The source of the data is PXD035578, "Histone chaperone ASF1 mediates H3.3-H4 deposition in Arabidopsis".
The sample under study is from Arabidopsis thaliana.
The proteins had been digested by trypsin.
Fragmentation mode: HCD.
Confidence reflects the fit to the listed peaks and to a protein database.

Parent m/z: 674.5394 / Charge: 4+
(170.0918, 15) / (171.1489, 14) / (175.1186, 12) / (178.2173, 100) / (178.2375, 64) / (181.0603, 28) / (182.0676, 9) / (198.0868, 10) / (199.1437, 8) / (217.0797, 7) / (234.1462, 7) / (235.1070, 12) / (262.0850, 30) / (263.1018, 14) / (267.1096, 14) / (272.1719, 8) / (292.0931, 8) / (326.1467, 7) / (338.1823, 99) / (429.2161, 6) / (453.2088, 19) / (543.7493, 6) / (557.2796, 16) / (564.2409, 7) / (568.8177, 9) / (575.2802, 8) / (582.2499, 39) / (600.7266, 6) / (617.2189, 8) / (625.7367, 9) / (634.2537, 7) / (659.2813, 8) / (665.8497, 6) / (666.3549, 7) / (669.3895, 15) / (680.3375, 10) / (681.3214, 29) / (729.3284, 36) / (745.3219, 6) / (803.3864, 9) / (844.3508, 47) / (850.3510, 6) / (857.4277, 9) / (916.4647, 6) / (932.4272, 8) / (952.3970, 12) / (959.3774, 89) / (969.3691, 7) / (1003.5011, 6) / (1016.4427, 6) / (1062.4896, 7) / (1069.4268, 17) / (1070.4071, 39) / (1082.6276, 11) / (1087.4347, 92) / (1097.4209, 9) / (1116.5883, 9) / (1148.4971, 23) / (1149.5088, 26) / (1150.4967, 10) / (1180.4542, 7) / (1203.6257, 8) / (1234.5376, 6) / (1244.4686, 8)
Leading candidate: FDAESNKSELEEDDNDKGDGNNPR
Certainty: very likely
Other possibilities: none close
Calculated mass: 2694.1277 Da
Bonds covered: 10 of 23
Interpreted peaks:
y1	175.12
a2	235.11
b2	263.10
y2	272.17
y8²⁺	429.22
y10²⁺	543.75
y5	557.28
y7	729.33
y15²⁺	844.35
y8	857.43
y17²⁺	952.40
y18²⁺	1016.44